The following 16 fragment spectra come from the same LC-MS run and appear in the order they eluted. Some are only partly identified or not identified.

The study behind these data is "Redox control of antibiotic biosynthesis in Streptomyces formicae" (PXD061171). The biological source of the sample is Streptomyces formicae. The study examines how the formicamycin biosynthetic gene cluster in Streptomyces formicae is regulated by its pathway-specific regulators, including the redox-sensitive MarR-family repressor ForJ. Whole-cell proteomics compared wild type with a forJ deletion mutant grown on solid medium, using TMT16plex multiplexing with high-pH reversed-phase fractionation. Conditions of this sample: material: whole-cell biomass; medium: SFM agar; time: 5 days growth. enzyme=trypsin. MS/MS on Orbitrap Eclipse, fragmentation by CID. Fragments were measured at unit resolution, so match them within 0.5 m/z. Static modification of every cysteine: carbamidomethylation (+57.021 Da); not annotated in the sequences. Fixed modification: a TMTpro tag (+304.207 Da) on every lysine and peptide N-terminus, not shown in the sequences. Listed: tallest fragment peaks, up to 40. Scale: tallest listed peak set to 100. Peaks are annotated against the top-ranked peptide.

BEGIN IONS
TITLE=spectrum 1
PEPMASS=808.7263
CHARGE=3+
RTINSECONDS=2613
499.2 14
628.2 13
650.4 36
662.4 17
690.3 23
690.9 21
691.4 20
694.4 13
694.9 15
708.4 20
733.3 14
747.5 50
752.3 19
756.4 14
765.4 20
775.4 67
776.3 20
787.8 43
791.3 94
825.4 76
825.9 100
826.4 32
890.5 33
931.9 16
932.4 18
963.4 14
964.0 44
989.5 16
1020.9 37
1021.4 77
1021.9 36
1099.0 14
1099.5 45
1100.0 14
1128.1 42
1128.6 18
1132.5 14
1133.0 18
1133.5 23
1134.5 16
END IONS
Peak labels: -
Top candidate: unassigned

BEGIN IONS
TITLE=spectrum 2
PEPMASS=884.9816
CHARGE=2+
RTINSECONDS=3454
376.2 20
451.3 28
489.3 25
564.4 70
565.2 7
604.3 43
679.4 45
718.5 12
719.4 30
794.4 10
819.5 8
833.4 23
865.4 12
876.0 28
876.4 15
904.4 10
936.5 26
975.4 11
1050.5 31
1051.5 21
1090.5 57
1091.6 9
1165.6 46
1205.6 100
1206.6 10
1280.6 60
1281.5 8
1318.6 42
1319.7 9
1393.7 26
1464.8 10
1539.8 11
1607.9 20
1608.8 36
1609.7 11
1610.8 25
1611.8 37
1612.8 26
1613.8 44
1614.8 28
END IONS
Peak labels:
376.2 → b1
451.3 → y1
489.3 → b2
564.4 → y2
565.2 → y2 isotope
604.3 → b3
679.4 → y3
719.4 → b4
794.4 → y4
833.4 → b5
865.4 → y5
876.0 → parent-H2O^2+
904.4 → b6
936.5 → y6
975.4 → b7
1050.5 → y7
1051.5 → y7 isotope
1090.5 → b8
1091.6 → b8 isotope
1165.6 → y8
1205.6 → b9
1206.6 → b9 isotope
1280.6 → y9
1281.5 → y9 isotope
1318.6 → b10
1319.7 → b10 isotope
1393.7 → y10
Top candidate: AIN[Deamidated]DNAADDIK
Posterior probability: 98%
Elemental formula: C63[13C]14H127N15[15N]4O27; Monoisotopic mass: 1767.9500 Da; Mass error: -0.8 ppm; Intensity explained: 74%; Bond coverage: 10 of 10; Order not shown by the fragments: none

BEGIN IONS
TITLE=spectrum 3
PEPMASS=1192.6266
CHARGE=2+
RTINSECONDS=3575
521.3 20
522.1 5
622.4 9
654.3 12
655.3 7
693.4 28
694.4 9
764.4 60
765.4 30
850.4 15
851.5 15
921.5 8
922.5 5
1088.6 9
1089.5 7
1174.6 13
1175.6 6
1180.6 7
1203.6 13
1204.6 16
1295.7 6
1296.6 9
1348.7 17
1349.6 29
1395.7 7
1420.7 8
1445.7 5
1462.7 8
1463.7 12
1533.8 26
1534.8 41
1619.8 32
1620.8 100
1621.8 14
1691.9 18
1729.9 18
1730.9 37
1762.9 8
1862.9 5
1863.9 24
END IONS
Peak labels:
521.3 → b2
522.1 → b2 isotope
622.4 → b3
654.3 → y6
693.4 → b4
694.4 → b4 isotope
764.4 → b5
765.4 → b5 isotope
850.4 → y8
921.5 → y9
922.5 → y9 isotope
1088.6 → b9
1089.5 → b9 isotope
1180.6 → y12
1203.6 → b10
1295.7 → y13
1445.7 → b13-NH3
1462.7 → b13
1533.8 → b14
1619.8 → y17
1729.9 → b16
1862.9 → y20
Top candidate: TDTAAPGAVDTSAAPVPAVDPR at M+1
Posterior probability: 90%
Elemental formula: C96[13C]7H168N26[15N]2O36; Monoisotopic mass: 2382.2352 Da; Intensity explained: 47%; Bond coverage: 9 of 21; Order not shown by the fragments: T1-D2, P6-V9, T11-A13, P15-V16, P17-R22

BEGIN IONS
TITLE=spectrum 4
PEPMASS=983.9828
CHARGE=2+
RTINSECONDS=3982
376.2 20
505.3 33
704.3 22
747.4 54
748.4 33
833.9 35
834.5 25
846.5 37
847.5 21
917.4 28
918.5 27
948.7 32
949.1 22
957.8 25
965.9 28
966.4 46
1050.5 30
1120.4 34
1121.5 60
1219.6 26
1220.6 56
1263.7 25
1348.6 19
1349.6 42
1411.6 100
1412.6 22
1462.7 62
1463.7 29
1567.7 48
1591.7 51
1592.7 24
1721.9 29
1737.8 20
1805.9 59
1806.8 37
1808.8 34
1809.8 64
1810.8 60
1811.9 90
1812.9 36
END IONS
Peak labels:
376.2 → b1
505.3 → b2
704.3 → y6
747.4 → b4
748.4 → b4 isotope
846.5 → b5
847.5 → b5 isotope
917.4 → b6
1120.4 → y10
1219.6 → y11
1348.6 → y12
1462.7 → b11
1463.7 → b11 isotope
1591.7 → b12
1592.7 → b12 isotope
Top candidate: AELEVASEEAEEEAR at M+1
Posterior probability: 99%
Elemental formula: C75[13C]7H133N19[15N]2O34; Monoisotopic mass: 1964.9499 Da; Intensity explained: 32%; Bond coverage: 9 of 14; Order not shown by the fragments: S7-E9, A10-E11, E13-R15

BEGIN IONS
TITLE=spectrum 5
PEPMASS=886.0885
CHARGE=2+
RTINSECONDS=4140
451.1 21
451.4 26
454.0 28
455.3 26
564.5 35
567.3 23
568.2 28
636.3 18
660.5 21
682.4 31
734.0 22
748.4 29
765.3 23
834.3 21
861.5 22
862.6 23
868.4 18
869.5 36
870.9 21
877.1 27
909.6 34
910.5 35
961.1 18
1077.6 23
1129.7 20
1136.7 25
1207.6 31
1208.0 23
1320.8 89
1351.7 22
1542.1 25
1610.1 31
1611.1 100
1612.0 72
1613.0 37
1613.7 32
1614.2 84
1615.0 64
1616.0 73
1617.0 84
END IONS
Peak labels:
451.4 → y1
564.5 → y2
660.5 → b7^2+
748.4 → y4
861.5 → y5
909.6 → b3
Top candidate: GKDILALK at M+1
Posterior probability: 70%

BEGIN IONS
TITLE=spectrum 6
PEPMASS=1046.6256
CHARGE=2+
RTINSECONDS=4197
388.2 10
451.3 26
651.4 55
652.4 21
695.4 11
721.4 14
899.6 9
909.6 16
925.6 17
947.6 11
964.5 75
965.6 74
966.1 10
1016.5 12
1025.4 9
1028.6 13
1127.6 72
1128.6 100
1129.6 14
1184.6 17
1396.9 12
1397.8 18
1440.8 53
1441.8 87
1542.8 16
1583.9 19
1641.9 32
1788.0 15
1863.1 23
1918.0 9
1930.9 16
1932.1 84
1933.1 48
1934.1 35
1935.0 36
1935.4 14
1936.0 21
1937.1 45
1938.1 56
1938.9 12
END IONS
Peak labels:
451.3 → y1
651.4 → y3
652.4 → y3 isotope
695.4 → b3
721.4 → b7^2+
947.6 → y6-NH3
964.5 → y6
1127.6 → b4
1396.9 → y7
1440.8 → b7
Top candidate: GFWKPTDTVK at M+1
Posterior probability: 70%

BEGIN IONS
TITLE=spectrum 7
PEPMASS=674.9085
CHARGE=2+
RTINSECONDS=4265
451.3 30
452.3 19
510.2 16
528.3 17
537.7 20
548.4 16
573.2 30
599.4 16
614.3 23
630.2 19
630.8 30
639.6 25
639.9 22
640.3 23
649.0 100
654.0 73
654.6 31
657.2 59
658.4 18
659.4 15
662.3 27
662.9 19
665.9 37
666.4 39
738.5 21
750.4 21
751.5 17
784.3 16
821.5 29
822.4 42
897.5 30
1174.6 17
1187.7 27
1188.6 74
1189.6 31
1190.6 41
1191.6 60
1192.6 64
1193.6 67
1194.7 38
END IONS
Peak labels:
510.2 → y5-NH3
548.4 → b2-H2O
666.4 → parent-NH3^2+
750.4 → b4
821.5 → b5
Top candidate: FNAIAPGVVR at M+1
Posterior probability: 30%

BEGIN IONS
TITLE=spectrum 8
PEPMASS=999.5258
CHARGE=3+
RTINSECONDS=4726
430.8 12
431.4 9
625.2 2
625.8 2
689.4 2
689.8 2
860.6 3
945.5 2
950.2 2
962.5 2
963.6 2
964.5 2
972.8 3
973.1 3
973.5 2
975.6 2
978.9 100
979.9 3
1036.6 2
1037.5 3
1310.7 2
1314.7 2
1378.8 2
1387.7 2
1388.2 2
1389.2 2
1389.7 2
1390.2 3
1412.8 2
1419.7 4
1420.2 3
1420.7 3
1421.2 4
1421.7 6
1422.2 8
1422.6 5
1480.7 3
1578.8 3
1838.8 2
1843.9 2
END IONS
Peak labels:
430.8 → y5^2+
860.6 → y5
1419.7 → b10
Top candidate: M[Oxidation]EANLEQLAVAESWEN[Deamidated]GKPVR
Posterior probability: 60%

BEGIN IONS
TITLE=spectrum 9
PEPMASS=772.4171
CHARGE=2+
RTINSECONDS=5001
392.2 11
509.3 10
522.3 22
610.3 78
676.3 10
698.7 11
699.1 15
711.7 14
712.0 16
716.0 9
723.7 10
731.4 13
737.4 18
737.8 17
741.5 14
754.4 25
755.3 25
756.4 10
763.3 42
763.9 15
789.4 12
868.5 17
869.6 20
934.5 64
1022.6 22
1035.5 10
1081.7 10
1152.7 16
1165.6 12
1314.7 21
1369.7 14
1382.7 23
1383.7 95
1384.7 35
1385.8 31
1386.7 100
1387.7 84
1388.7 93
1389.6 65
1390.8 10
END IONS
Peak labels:
392.2 → b1
737.4 → b4-H2O
763.3 → parent-H2O^2+
868.5 → b5
Top candidate: SAYEIWGSLGR at M+1
Posterior probability: 30%

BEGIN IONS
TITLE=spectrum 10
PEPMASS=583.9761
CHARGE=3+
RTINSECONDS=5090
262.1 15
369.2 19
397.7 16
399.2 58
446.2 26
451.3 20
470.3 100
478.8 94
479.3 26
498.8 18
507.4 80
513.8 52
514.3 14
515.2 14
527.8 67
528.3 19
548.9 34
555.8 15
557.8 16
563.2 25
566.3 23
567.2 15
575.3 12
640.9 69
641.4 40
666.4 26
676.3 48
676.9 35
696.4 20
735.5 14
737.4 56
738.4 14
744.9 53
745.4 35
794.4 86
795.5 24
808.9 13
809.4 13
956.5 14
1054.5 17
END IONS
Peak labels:
262.1 → y2
369.2 → b4^2+
397.7 → b5^2+
399.2 → y3
446.2 → b6^2+
470.3 → y4
478.8 → y8^2+
507.4 → y9^2+
527.8 → b7^2+
566.3 → y5-NH3
575.3 → b8-H2O^2+
640.9 → b9^2+
666.4 → b3
676.3 → b10^2+
696.4 → y6
737.4 → b4
738.4 → b4 isotope
744.9 → b11^2+
794.4 → b5
795.5 → b5 isotope
809.4 → b12^2+
956.5 → y8
1054.5 → b7
Top candidate: VDFAGPYLLAHQD
Posterior probability: 99%
Elemental formula: C75[13C]7H121N17[15N]2O23; Monoisotopic mass: 1748.9058 Da; Mass error: +0.4 ppm; Intensity explained: 70%; Bond coverage: 9 of 12; Order not shown by the fragments: V1-F3

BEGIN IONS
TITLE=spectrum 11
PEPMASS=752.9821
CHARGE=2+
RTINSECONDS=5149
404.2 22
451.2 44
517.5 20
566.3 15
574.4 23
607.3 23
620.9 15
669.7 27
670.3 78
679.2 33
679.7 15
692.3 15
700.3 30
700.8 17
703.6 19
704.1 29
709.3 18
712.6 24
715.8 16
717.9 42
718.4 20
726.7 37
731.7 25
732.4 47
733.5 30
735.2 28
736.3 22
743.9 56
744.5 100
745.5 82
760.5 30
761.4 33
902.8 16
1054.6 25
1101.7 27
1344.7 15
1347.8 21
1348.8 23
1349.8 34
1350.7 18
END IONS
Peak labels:
404.2 → b1
451.2 → y1
517.5 → b2
574.4 → b3
743.9 → parent-H2O^2+
744.5 → y4
760.5 → b4
Top candidate: VLGWPPVK at M+1
Posterior probability: 95%
Elemental formula: C61[13C]14H120N12[15N]4O15; Monoisotopic mass: 1502.9470 Da; Intensity explained: 24%; Bond coverage: 5 of 7; Order not shown by the fragments: P5-V7

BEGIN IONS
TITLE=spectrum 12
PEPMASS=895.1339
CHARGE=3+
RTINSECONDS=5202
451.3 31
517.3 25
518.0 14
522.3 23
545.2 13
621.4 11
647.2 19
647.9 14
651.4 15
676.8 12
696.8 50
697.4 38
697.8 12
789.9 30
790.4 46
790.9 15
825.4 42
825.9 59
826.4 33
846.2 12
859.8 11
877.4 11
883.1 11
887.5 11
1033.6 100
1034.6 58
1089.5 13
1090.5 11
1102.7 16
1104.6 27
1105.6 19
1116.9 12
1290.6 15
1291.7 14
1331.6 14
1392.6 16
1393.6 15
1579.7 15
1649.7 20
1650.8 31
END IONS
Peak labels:
451.3 → y1
517.3 → y7^2+
522.3 → y2
545.2 → b8^2+
621.4 → y3
647.2 → b10^2+
696.8 → b11^2+
790.4 → b12^2+
825.9 → b13^2+
1033.6 → y7
1034.6 → y7 isotope
1089.5 → b8
1090.5 → b8 isotope
1104.6 → y8
1105.6 → y8 isotope
1116.9 → b19^2+
1290.6 → y9
1291.7 → y9 isotope
1392.6 → b11
1393.6 → b11 isotope
1649.7 → b13
Top candidate: GPQDACGVFGVWAPGEEVAK at M+1
Posterior probability: 90%
Elemental formula: C108[13C]14H186N26[15N]4O35S; Monoisotopic mass: 2681.3769 Da; Intensity explained: 63%; Bond coverage: 8 of 19; Order not shown by the fragments: G1-V8, F9-G10, P14-E17

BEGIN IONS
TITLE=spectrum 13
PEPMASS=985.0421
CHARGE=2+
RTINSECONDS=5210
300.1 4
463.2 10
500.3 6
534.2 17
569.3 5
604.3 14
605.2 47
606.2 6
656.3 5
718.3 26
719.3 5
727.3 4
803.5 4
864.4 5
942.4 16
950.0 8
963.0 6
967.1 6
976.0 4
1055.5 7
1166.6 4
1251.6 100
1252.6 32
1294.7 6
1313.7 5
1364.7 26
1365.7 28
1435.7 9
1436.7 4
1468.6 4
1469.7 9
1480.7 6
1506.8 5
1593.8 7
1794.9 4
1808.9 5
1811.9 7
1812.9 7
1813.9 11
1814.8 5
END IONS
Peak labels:
500.3 → y4
604.3 → b3
803.5 → b6
1364.7 → y14
1365.7 → y14 isotope
1468.6 → b13
Top candidate: ALDAGASTGGFTDVLLR at M+1
Posterior probability: 75%

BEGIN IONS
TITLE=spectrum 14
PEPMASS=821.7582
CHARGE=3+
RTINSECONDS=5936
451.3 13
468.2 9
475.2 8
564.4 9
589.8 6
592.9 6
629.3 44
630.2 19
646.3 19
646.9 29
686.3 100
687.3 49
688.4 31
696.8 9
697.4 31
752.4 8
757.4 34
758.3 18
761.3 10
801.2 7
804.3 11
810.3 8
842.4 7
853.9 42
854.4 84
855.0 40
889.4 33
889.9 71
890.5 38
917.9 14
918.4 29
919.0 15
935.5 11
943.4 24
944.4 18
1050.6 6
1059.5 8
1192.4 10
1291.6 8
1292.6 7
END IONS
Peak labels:
475.2 → y5
589.8 → b8^2+
629.3 → y7
630.2 → y7 isotope
646.3 → b9^2+
686.3 → y8
687.3 → y8 isotope
696.8 → b10^2+
752.4 → b11-H2O^2+ or b11-NH3^2+
757.4 → y9
758.3 → y9 isotope
761.3 → b11^2+
854.4 → b12^2+
889.9 → b13^2+
918.4 → b14^2+
935.5 → b6
943.4 → y10
944.4 → y10 isotope
1050.6 → b7
1059.5 → b18^2+
1291.6 → b9
1292.6 → b9 isotope
Top candidate: PTATFIDQLTQWAGPGGADGR
Posterior probability: 90%
Elemental formula: C103[13C]7H168N28[15N]2O34; Monoisotopic mass: 2462.2515 Da; Mass error: +0.5 ppm; Intensity explained: 63%; Bond coverage: 11 of 20; Order not shown by the fragments: P1-I6, P15-G16, G17-A18, D19-R21

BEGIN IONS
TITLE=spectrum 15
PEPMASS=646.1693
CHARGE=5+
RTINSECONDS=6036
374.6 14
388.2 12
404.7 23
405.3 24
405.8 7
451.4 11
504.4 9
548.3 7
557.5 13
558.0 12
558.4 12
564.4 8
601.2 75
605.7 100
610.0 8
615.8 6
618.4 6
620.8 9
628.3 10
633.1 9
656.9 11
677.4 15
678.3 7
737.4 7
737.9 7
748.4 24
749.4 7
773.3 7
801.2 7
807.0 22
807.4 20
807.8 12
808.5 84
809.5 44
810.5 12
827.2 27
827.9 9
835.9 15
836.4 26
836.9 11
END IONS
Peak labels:
404.7 → y4^2+
451.4 → y1
548.3 → b3
564.4 → y2
677.4 → b4
678.3 → b4 isotope
737.4 → b12^2+
748.4 → b5
749.4 → b5 isotope
808.5 → y4
809.5 → y4 isotope
Top candidate: DGAEAPTEEVVAAGLEAAKPFIK at M+1
Posterior probability: 90%
Elemental formula: C127[13C]21H240N28[15N]6O44; Monoisotopic mass: 3224.8114 Da; Intensity explained: 32%; Bond coverage: 7 of 22; Order not shown by the fragments: D1-A3, P6-A12, A13-K19, P20-F21

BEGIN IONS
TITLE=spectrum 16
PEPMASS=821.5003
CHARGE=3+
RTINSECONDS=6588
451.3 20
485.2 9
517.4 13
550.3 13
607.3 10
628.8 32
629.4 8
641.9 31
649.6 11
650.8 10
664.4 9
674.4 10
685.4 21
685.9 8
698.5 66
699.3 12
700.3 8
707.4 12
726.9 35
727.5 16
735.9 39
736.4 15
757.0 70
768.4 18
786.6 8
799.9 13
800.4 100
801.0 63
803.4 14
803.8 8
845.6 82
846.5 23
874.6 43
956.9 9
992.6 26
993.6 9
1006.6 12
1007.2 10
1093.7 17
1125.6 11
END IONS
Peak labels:
451.3 → y1
550.3 → y2
628.8 → b11^2+
649.6 → y3
685.4 → b12^2+
726.9 → b13-H2O^2+
735.9 → b13^2+
800.4 → b14-H2O^2+
845.6 → y5
846.5 → y5 isotope
956.9 → b17^2+
992.6 → y6
993.6 → y6 isotope
1006.6 → b18^2+
1093.7 → y7
Top candidate: APAALAAVTDALTFPVVVK
Posterior probability: 90%
Elemental formula: C103[13C]14H194N22[15N]4O30; Monoisotopic mass: 2461.4805 Da; Mass error: -0.6 ppm; Intensity explained: 48%; Bond coverage: 7 of 18; Order not shown by the fragments: A1-A11, P15-V16